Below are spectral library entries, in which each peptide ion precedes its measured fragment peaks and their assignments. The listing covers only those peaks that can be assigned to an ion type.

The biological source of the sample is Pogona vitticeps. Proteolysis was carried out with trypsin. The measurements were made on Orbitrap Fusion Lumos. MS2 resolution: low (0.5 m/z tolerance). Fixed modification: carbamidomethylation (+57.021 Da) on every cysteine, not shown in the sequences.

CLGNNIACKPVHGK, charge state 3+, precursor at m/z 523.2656
204.20 / 5 [y(2)]
246.13 / 37 [a(2)]
274.19 / 6 [b(2)]
341.24 / 7 [y(3)]
505.50 / 9 [y(9)(2+)]
517.58 / 21 [prec-H2O(3+)]
537.36 / 19 [y(5)]
559.34 / 9 [b(5)]
619.32 / 10 [y(11)(2+)]
648.06 / 100 [y(12)(2+)]
654.49 / 10 [b(6)-H2O]
665.38 / 6 [y(6)]
704.60 / 19 [y(13)(2+)]
825.49 / 14 [y(7)]
896.53 / 32 [y(8)]
1009.58 / 4 [y(9)]
Match confidence: 0.99

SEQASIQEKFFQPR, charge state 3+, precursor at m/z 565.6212
540.45 / 36 [y(8)(2+)]
547.51 / 61 [y(4)]
640.70 / 100 [y(10)(2+)]
675.97 / 83 [y(11)(2+)]
694.57 / 68 [y(5)]
739.99 / 60 [y(12)(2+)]
804.66 / 35 [y(13)(2+)]
822.56 / 42 [y(6)]
951.55 / 68 [y(7)]
1079.59 / 58 [y(8)]
1279.68 / 17 [y(10)]
Match confidence: 0.99

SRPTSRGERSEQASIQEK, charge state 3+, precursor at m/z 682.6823
227.21 / 4 [b(2)-NH3]
244.18 / 4 [b(2)]
258.20 / 2 [y(2)-H2O]
276.18 / 3 [y(2)]
436.42 / 3 [b(8)(2+)]
622.40 / 4 [b(11)(2+)]
634.44 / 41 [b(17)(3+)]
676.97 / 69 [prec-H2O(3+)]
677.74 / 100 [b(12)-H2O(2+) or b(12)-NH3(2+)]
802.76 / 2 [y(14)(2+)]
803.46 / 5 [y(7)]
822.12 / 8 [b(15)(2+)]
871.59 / 3 [b(8)]
886.15 / 13 [b(16)(2+)]
902.22 / 35 [y(16)(2+)]
950.72 / 17 [b(17)(2+)]
1175.60 / 3 [y(10)]
Match confidence: 0.99

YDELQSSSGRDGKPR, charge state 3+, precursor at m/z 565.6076
251.20 / 12 [a(2)]
279.13 / 20 [b(2)]
408.24 / 20 [b(3)]
436.82 / 10 [y(8)(2+)]
457.33 / 14 [y(4)]
480.37 / 13 [y(9)(2+)]
523.86 / 54 [y(10)(2+)]
572.50 / 7 [y(5)]
587.97 / 100 [y(11)(2+)]
644.57 / 67 [y(12)(2+)]
708.84 / 53 [y(13)(2+)]
712.31 / 9 [b(13)(2+)]
766.59 / 97 [y(14)(2+)]
Match confidence: 0.99